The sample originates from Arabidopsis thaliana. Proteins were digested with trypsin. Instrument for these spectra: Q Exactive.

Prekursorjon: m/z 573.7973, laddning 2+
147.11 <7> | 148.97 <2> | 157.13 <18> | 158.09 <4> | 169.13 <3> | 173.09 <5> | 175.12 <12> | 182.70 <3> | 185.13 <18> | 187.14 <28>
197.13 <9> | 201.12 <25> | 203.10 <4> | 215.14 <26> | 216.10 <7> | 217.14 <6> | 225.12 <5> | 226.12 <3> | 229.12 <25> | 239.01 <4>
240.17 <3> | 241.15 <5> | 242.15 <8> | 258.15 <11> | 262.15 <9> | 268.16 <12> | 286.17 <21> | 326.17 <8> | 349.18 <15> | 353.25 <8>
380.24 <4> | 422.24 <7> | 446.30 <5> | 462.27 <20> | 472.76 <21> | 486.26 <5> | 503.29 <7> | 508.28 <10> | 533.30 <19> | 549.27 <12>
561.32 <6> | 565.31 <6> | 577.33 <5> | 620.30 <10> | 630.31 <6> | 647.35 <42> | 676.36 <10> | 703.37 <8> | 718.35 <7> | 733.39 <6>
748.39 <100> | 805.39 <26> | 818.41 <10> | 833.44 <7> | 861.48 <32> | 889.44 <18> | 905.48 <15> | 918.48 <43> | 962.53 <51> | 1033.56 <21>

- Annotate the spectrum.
  147.11 = y1 +K, 446.30 = y4 +SVL, 561.32 = y5 +D, 676.36 = y6 +D, 805.39 = y7 +E, 918.48 = y8 +I, 229.12 = b2 +VE, 201.12 = a2

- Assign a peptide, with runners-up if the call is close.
  VEIEDDSVLK
Reliability: almost certain, 99%
Other possibilities: none close

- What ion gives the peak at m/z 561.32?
  The ion y5 gives the peak at m/z 561.32; it corresponds to the last 5 residues (DSVLK), charge 1+.

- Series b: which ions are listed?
  b2.